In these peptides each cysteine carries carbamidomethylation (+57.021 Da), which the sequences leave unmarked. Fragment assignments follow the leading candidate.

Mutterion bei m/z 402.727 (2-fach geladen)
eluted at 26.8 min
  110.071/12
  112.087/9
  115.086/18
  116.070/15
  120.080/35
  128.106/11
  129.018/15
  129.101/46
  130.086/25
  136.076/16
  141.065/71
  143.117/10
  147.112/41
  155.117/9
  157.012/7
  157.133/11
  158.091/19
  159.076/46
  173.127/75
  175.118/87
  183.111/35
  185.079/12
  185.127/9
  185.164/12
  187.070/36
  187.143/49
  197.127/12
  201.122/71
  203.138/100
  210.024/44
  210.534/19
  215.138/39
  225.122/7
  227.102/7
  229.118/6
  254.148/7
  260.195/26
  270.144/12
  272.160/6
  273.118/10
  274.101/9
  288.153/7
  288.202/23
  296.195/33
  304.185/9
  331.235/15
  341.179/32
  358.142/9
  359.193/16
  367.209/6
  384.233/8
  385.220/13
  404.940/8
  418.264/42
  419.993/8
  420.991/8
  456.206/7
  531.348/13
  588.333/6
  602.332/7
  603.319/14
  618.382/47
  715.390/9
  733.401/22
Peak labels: y1+ +K 147.11 | y2+ +I 260.20 | y3+ +A 331.24 | y4+ +S 418.26 | y5+ +L 531.35 | y6+ +S 618.38 | y7+ +D 733.40 | y7++ 367.21 | b2+ +AD 187.07 | b3+ +S 274.10 | y1-H2O+ 129.10 | y1-NH3+ 130.09 | y4-NH3++ 201.12 | y7-H2O+ 715.39 | b5-H2O+ 456.21 | a2+ 159.08 | int(LSA-H2O) 254.15 | int(SLS-H2O) 270.14 | int(LSA) 272.16 | int(SLS) 288.15 | int(SLSA) 359.19
Best hit: ADSLSAIK - firm
Mods: none
Chemical formula: C34H61N9O13
Calculated monoisotopic mass: 803.4389 Da
Matched intensity: 35%
Cleavages seen: 7 of 7
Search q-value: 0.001
Observed mass: 803.439 Da
Stretches of unproven order: none

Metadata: Digestion was done with trypsin. Instrument used: Q Exactive HF-X.